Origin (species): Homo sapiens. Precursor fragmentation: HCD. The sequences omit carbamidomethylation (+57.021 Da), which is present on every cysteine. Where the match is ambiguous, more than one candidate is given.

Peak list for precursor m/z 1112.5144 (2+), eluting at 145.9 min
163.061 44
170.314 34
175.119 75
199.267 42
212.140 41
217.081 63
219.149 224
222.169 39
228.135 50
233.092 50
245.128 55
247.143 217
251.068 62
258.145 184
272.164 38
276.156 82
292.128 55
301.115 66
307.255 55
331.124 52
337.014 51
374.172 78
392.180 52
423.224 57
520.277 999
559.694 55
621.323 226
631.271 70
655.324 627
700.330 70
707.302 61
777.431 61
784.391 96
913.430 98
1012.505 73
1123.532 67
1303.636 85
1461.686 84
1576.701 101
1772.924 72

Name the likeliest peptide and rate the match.
FVTDNADGTYQVEYTPFEK
Estimated confidence: 99%

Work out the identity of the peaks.
217.081 internal TD, 219.149 a2, 228.135 internal QV, 245.128 internal PF, 247.143 b2, 258.145 y2-H2O, 276.156 y2, 292.128 internal YQ, 301.115 internal DNA, 331.124 internal TDN, 374.172 internal PFE, 392.180 internal VEY, 423.224 y3, 520.277 y4, 621.323 y5, 631.271 b6-NH3, 784.391 y6, 913.430 y7, 1012.505 y8, 1123.532 y9-NH3, 1303.636 y10, 1461.686 y12, 1576.701 y13

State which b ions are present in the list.
b2.